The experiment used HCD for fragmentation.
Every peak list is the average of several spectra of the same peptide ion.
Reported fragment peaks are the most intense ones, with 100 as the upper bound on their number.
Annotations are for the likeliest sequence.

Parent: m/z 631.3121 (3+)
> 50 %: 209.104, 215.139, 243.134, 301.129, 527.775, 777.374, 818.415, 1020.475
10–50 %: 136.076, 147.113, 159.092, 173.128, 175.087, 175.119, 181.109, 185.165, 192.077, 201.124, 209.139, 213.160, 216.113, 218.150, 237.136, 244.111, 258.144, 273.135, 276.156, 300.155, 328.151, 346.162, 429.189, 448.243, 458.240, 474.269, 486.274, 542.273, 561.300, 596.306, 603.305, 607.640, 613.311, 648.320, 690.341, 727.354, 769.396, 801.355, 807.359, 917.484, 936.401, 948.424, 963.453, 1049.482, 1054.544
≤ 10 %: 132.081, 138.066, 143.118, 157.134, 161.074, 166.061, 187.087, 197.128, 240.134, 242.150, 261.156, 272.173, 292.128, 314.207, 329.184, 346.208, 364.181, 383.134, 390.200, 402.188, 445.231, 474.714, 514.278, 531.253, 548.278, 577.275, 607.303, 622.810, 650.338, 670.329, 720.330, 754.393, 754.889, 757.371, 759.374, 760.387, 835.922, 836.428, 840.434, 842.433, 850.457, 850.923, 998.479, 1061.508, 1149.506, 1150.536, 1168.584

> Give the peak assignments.
m/z 147.113: y1
m/z 159.092: imm W
m/z 201.124: y2-NH3
m/z 218.150: y2
m/z 300.155: internal-LEG
m/z 329.184: y3-NH3
m/z 346.208: y3
m/z 474.269: y5
m/z 561.300: y6
m/z 690.341: y7
m/z 777.374: y8
m/z 963.453: y9
m/z 1020.475: y10

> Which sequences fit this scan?
1. C(+57.02)DLLKLEGWSESGAQAK [0.99]

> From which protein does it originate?
Putative RNA-binding protein YbcJ (ybcJ, P0AAS7), residues 15 to 31.

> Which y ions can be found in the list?
y1, y2, y3, y5, y6, y7, y8, y9 and y10.